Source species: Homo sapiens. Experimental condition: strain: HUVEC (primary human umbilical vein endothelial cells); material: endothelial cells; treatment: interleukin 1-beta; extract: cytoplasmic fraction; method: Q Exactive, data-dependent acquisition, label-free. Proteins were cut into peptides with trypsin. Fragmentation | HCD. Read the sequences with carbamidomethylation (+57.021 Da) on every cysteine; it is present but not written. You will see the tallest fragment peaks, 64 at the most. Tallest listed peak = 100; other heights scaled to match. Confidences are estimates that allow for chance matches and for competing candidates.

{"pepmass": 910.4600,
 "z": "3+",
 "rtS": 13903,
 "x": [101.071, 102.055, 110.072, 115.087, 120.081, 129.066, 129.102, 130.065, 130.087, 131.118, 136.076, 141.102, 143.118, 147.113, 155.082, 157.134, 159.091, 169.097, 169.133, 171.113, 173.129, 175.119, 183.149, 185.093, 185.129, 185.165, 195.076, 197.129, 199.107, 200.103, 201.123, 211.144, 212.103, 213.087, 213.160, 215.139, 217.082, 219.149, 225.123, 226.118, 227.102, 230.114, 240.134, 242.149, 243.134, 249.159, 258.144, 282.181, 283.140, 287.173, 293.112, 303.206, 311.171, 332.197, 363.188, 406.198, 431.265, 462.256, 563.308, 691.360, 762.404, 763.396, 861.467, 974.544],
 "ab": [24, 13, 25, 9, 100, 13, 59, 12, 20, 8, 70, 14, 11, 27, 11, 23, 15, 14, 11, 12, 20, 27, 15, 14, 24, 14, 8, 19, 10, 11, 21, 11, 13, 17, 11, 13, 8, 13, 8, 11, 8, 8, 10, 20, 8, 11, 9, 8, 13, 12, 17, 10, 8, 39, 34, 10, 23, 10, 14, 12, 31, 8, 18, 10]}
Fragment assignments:
y1 147.113
y3 363.188
y4 462.256
y5 563.308
y6 691.360
y7 762.404
y8 861.467
y9 974.544
b2 185.129
b3 332.197
b4 431.265
y1-H2O 129.102
y1-NH3 130.087
y2-H2O 258.144
a2 157.134
GA internal 129.066
VA-CO internal 143.118
VA internal 171.113
IS-CO internal 173.129
VI-CO internal 185.165
AQ internal 200.103
IS internal 201.123
QT-H2O internal 212.103
VI internal 213.160
EL-CO internal 215.139
SE internal 217.082
EL-H2O internal 225.123
QT internal 230.114
QI internal 242.149
EL internal 243.134
YE internal 293.112
IYE internal 406.198
immonium Q 101.071
immonium E 102.055
immonium F 120.081
immonium Y 136.076
Suggested sequence: ALFVISM[Oxidation]SDNGAQIYELVAQTVSEK 90%
PTMs: oxidation on M7; Mass error: -1.7 ppm; Share of listed intensity explained: 69%; Bond coverage: 11 of 24; Protein match: Rho guanine nucleotide exchange factor 12 (ARHGEF12, Q9NZN5); Protein positions: 1096-1120; Order not fixed by the main ion series: A1-L2, I5-E16, S23-E24